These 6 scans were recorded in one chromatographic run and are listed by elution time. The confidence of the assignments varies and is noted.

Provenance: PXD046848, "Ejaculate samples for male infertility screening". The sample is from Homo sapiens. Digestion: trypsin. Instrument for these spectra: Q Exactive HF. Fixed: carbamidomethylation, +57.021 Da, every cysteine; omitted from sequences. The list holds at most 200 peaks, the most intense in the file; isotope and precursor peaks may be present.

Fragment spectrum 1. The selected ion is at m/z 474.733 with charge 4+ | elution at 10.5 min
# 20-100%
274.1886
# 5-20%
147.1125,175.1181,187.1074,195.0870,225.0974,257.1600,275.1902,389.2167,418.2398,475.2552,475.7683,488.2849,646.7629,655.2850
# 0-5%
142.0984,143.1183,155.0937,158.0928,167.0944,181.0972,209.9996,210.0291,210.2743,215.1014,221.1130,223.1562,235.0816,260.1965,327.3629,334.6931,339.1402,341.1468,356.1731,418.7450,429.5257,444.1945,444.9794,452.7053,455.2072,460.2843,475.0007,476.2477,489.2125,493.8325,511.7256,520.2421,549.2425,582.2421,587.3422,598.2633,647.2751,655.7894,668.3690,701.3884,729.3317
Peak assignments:
  175.1181 y(1) +R
  274.1886 y(2) +V
  389.2167 y(3) +D
  488.2849 y(4) +V
  587.3422 y(5) +V
  701.3884 y(6) +N
  339.1402 b(3) +NSH
  452.7053 b(8)^2
  598.2633 b(10)^2 +YQ
  655.2850 b(11)^2 +N
  158.0928 y(1)-NH3
  257.1600 y(2)-NH3
  225.0974 b(4)-H2O^2
  444.1945 b(8)-NH3^2
  646.7629 b(11)-NH3^2
  187.1074 internal VD-CO
  195.0870 internal GH
  215.1014 internal VD
  275.1902 y(2) 13C
  655.7894 b(11)^2 13C
Possible identities:
- NSHQN[+0.9840]KGHYQNVVDVR (prob. 55%)
- N[+0.9840]SHQNKGHYQNVVDVR (prob. 20%)
- NSHQ[+0.9840]NKGHYQNVVDVR (prob. 15%)
These differ only in where the modification sits.

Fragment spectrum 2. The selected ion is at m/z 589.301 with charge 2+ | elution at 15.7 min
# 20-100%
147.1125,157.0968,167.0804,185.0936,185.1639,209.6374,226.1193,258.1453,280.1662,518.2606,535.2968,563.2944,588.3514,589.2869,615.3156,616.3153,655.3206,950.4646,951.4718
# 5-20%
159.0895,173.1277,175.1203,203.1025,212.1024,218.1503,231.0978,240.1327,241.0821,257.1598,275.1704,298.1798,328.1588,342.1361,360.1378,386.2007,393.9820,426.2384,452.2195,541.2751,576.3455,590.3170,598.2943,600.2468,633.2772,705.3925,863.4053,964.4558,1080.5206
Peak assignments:
  147.1125 y(1) +K
  275.1704 y(2) +Q
  518.2606 y(4) +NE
  615.3156 y(5) +P
  185.0936 b(2) +PS
  298.1798 b(3) +L
  426.2384 b(4) +Q
  563.2944 b(5) +H
  452.2195 b(8)^2 +PNE
  258.1453 y(2)-NH3
  386.2007 y(3)-H2O
  598.2943 y(5)-NH3
  863.4053 y(7)-NH3
  167.0804 b(2)-H2O
  280.1662 b(3)-H2O
  157.0968 a(2)
  212.1024 internal PN
  616.3153 y(5) 13C
Possible identities:
- PSLQHPNEQK (prob. 99%)

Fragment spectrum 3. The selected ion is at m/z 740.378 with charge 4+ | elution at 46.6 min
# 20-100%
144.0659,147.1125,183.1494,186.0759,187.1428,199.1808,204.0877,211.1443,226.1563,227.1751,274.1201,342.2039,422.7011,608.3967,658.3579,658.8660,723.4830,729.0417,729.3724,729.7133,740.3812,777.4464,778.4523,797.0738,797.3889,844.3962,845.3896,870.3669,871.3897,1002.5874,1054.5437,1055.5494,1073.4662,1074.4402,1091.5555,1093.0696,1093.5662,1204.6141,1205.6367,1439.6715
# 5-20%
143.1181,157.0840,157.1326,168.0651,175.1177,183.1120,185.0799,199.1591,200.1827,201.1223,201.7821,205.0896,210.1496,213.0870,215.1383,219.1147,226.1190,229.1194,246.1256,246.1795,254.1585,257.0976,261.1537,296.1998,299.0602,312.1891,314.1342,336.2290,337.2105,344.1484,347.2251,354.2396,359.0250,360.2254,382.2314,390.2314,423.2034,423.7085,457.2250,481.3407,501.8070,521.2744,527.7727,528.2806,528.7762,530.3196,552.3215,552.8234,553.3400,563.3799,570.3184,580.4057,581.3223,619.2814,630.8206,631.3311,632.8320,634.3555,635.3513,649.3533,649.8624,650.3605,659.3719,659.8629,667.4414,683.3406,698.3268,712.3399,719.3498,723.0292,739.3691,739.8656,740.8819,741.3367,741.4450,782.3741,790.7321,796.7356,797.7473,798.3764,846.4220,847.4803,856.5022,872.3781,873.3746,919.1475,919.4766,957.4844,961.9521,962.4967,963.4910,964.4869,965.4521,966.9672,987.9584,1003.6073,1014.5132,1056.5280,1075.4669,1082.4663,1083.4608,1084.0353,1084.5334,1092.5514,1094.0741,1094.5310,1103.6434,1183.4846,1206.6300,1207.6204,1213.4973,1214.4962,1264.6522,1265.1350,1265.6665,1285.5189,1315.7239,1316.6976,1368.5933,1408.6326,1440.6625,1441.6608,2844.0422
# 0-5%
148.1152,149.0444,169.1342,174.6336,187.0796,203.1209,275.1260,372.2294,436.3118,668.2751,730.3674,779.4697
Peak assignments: nothing assigned
Possible identities: unassigned

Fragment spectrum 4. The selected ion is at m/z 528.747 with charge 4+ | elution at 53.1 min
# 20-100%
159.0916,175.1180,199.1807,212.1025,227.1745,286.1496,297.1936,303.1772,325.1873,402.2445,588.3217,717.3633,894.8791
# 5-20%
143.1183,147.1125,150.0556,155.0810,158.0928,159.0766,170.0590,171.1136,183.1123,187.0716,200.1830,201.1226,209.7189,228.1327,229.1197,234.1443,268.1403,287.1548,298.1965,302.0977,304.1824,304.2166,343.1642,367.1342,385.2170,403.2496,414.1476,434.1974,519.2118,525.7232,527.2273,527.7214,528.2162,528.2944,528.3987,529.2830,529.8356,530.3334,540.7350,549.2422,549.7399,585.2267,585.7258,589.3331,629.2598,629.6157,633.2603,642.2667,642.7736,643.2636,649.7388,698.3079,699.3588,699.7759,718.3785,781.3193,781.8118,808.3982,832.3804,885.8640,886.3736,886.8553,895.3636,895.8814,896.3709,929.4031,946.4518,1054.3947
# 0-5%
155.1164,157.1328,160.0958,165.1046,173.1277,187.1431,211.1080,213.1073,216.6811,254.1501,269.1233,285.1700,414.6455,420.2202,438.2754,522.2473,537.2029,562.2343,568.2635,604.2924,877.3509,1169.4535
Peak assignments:
  175.1180 y(1) +R
  303.1772 y(2) +Q
  402.2445 y(3) +V
  588.3217 y(4) +W
  717.3633 y(5) +E
  832.3804 y(6) +D
  946.4518 y(7) +N
  642.2667 y(10)^2 +AD[+37.9469]L
  699.7759 y(11)^2 +D
  781.3193 y(12)^2 +Y
  894.8791 y(15)^2 +GGI
  227.1745 b(2) +II
  438.2754 b(5) +PGG
  158.0928 y(1)-NH3
  286.1496 y(2)-NH3
  385.2170 y(3)-NH3
  699.3588 y(5)-H2O
  929.4031 y(7)-NH3
  633.2603 y(10)-H2O^2
  885.8640 y(15)-H2O^2
  886.3736 y(15)-NH3^2
  199.1807 a(2)
  143.1183 internal GI-CO
  155.0810 internal PG
  159.0766 internal DA-CO
  171.1136 internal GI
  187.0716 internal DA
  212.1025 internal PGG
  228.1327 internal LN
  325.1873 internal IPGG
  159.0916 imm. W
  160.0958 imm. W 13C
  200.1830 a(2) 13C
  213.1073 internal PGG 13C
  287.1548 y(2)-NH3 13C
  304.1824 y(2) 13C
  403.2496 y(3) 13C
  642.7736 y(10)^2 13C
Possible identities:
- IIPGGIYDADLNDEWVQR and a calcium ion in place of two protons (+37.947 Da), position not fixed by the fragments (prob. 90%)

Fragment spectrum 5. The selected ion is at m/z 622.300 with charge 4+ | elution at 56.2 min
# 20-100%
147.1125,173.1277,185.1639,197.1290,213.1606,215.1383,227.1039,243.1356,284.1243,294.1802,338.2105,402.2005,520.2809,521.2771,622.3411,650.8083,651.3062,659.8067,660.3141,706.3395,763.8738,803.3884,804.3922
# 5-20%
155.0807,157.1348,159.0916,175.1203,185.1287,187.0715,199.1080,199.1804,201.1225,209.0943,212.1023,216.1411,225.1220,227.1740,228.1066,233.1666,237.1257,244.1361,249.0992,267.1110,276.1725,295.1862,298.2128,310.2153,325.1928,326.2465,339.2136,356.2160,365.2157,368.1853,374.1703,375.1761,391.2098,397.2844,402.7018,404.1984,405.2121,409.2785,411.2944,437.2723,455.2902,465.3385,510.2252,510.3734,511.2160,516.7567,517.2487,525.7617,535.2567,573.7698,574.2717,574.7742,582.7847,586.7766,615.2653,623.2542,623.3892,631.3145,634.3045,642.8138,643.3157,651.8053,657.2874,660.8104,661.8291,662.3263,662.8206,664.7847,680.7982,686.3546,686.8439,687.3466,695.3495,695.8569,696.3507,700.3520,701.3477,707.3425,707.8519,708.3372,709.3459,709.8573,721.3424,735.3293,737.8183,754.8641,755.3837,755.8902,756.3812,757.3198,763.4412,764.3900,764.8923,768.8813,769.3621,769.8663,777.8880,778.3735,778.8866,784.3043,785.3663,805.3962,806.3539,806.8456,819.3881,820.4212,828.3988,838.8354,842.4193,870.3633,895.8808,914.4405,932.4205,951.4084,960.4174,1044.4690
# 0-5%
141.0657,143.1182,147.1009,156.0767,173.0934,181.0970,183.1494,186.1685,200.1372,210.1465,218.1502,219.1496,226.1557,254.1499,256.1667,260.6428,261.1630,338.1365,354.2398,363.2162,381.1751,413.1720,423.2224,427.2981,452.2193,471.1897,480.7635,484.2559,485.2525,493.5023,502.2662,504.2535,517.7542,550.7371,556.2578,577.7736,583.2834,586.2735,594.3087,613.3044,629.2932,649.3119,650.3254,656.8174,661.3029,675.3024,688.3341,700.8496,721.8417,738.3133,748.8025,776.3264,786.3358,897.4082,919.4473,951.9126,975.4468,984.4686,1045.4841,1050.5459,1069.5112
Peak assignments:
  147.1125 y(1) +K
  294.1802 y(2) +F
  423.2224 y(3) +E
  520.2809 y(4) +P
  260.6428 y(4)^2
  649.3119 y(5) +E
  706.3395 y(6) +G
  803.3884 y(7) +P
  402.2005 y(7)^2
  932.4205 y(8) +E
  1069.5112 y(9) +H
  535.2567 y(9)^2
  613.3044 y(11)^2 +GV
  661.8291 y(12)^2 +P
  243.1356 b(2) +EL
  356.2160 b(3) +L
  455.2902 b(4) +V
  777.8880 b(14)^2
  842.4193 b(15)^2 +E
  919.4473 b(17)^2 +PG
  276.1725 y(2)-H2O
  405.2121 y(3)-H2O
  502.2662 y(4)-H2O
  631.3145 y(5)-H2O
  688.3341 y(6)-H2O
  914.4405 y(8)-H2O
  786.3358 y(14)-H2O^2
  951.4084 y(17)-NH3^2
  225.1220 b(2)-H2O
  338.2105 b(3)-H2O
  437.2723 b(4)-H2O
  768.8813 b(14)-H2O^2
  769.3621 b(14)-NH3^2
  975.4468 b(18)-NH3^2
  215.1383 a(2)
  155.0807 internal PG
  173.1277 internal LS-CO
  185.1639 internal LV-CO
  187.0715 internal GE
  199.1080 internal EP-CO
  199.1804 internal LL-CO
  201.1225 internal LS
  209.0943 internal EP-H2O
  212.1023 internal NP
  213.1606 internal LV
  227.1039 internal EP
  227.1740 internal LL
  249.0992 internal HE-H2O
  254.1499 internal PGV
  267.1110 internal HE
  284.1243 internal EPG
  326.2465 internal LLV
  374.1703 internal PEF
  381.1751 internal PGEP
  391.2098 internal PGVH
  510.2252 internal PGEPE
  657.2874 internal PGEPEF
  186.1685 internal LV-CO 13C
  216.1411 a(2) 13C
  228.1066 internal EP 13C
  244.1361 b(2) 13C
  295.1862 y(2) 13C
  339.2136 b(3)-H2O 13C
  375.1761 internal PEF 13C
  402.7018 y(7)^2 13C
  662.3263 y(12)^2 13C
  707.3425 y(6) 13C
  769.8663 b(14)-NH3^2 13C
  804.3922 y(7) 13C
  805.3962 y(7) 13C2
  951.9126 y(17)-NH3^2 13C
Possible identities:
- ELLVIELSDNPGVHEPGEPEFK with a potassium ion in place of a proton (+37.956 Da) (unlocalised) (prob. 90%)

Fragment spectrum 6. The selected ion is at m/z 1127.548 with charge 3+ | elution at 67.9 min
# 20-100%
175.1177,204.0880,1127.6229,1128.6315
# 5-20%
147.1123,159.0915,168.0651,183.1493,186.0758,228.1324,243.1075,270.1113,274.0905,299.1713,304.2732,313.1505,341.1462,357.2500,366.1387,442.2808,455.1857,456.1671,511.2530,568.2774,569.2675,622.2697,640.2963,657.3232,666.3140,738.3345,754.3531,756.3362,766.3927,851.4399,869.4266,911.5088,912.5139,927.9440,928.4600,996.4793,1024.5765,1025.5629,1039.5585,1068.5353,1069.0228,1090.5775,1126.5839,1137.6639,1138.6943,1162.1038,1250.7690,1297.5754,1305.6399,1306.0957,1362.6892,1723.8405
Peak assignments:
  175.1177 y(1) +R
  442.2808 y(4) +PAV
  911.5088 y(8)
  1024.5765 y(9) +L
  1137.6639 y(10) +L
  1250.7690 y(11) +L
  1068.5353 y(19)^2
  1305.6399 y(22)^2 +CQW
  657.3232 b(7)
  270.1113 b(3)-H2O
  341.1462 b(4)-H2O
  455.1857 b(5)-H2O
  456.1671 b(5)-NH3
  568.2774 b(6)-H2O
  569.2675 b(6)-NH3
  640.2963 b(7)-NH3
  243.1075 internal GAN
  299.1713 internal ANL
  159.0915 imm. W
  912.5139 y(8) 13C
Possible identities:
- ETGANLAICQWGFDDEANHLLLQNNLPAVR with an M+1 precursor (prob. 50%)
- ETGANLAICQWGFDDEAN[+0.9840]HLLLQNNLPAVR (prob. 15%)
- ETGANLAICQ[+0.9840]WGFDDEANHLLLQNNLPAVR (prob. 10%)